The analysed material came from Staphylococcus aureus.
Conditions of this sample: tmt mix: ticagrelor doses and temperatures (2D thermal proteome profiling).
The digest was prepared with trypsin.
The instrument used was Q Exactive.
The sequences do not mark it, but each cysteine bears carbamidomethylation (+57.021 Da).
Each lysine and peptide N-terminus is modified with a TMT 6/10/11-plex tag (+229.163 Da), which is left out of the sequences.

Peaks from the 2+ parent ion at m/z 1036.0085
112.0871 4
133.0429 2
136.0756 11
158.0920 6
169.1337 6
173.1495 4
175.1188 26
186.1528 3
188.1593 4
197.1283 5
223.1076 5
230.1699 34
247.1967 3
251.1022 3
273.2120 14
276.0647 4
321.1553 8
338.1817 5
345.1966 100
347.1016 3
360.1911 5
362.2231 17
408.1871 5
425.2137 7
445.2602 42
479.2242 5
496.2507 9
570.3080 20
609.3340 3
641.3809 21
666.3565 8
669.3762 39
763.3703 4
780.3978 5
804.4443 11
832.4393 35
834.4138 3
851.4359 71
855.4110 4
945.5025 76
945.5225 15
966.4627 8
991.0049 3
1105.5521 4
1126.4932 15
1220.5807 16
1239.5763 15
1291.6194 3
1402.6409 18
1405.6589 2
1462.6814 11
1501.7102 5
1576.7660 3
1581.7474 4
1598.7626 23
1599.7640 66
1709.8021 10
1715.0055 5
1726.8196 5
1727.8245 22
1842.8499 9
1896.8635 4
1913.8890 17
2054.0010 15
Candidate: DQPVYLCDANGIASYR
Confidence: almost certain, 99%
Modified residues: only the fixed ones
Formula: C87[13C]4H140N23[15N]O29S
Calculated mass: 2070.0043 Da
Explained intensity: 71%
Stretches of unproven order: none
Assignments: 175.1188 [y1] | 338.1817 [y2] | 425.2137 [y3] | 496.2507 [y4] | 609.3340 [y5] | 666.3565 [y6] | 780.3978 [y7] | 851.4359 [y8] | 966.4627 [y9] | 1126.4932 [y10] | 1239.5763 [y11] | 1402.6409 [y12] | 1501.7102 [y13] | 1598.7626 [y14] | 1726.8196 [y15] | 345.1966 [b1] | 570.3080 [b3] | 669.3762 [b4] | 832.4393 [b5] | 945.5225 [b6] | 1105.5521 [b7] | 1220.5807 [b8] | 1291.6194 [b9] | 1405.6589 [b10] | 1462.6814 [b11] | 158.0920 [y1-NH3] | 321.1553 [y2-NH3] | 408.1871 [y3-NH3] | 479.2242 [y4-NH3] | 763.3703 [y7-NH3] | 834.4138 [y8-NH3] | 1581.7474 [y14-NH3] | 1709.8021 [y15-NH3] | 445.2602 [a2] | 641.3809 [a4] | 804.4443 [a5] | 169.1337 [int PV-CO] | 197.1283 [int PV] | 223.1076 [int SY-CO] | 251.1022 [int SY] | 276.0647 [int CD] | 347.1016 [int CDA] | 360.1911 [int PVY] | 112.0871 [immonium R-NH3] | 133.0429 [immonium C(cam)] | 136.0756 [immonium Y] | 230.1699 [tag ion]